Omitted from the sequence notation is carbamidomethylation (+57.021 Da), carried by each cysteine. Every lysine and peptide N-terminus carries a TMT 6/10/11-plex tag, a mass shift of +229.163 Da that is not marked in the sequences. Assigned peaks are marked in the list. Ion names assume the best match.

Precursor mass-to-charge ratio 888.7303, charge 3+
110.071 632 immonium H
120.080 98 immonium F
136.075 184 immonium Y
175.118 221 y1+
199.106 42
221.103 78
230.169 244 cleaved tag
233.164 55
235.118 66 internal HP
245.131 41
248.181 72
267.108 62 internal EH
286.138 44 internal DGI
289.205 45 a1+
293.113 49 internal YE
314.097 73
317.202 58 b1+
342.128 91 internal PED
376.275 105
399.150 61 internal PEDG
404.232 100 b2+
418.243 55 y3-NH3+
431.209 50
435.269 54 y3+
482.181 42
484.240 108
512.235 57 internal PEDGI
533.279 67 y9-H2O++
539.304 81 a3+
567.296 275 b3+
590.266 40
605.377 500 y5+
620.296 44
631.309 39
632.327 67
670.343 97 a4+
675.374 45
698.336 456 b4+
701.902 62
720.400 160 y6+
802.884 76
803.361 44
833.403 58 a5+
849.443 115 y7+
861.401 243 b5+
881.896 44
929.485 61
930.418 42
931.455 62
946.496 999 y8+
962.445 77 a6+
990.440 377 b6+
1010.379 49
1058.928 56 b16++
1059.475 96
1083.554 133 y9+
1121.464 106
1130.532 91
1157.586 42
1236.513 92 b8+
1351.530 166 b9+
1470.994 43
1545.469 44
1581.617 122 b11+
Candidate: SSYMYEMDDTEHPEDGIFIR, 99%
Modifications: only the fixed ones
Molecular formula: C113[13C]4H171N26[15N]O40S2
Calculated mass: 2663.1723 Da
Mass error: -1.2 ppm
Matched intensity: 78%
Backbone bonds with an ion: 16 of 19
Precursor neutral mass: 2663.169 Da
Residues whose order the peaks leave open: M7-D8, T10-E11, F18-I19

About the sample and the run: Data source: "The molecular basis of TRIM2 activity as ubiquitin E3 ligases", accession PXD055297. Organisms in this study: Homo sapiens and Mus musculus. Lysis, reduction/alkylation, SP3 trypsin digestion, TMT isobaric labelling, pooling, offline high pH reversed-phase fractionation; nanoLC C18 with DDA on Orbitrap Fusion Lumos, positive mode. Enzyme used for proteolysis: trypsin. Ions fragmented via HCD.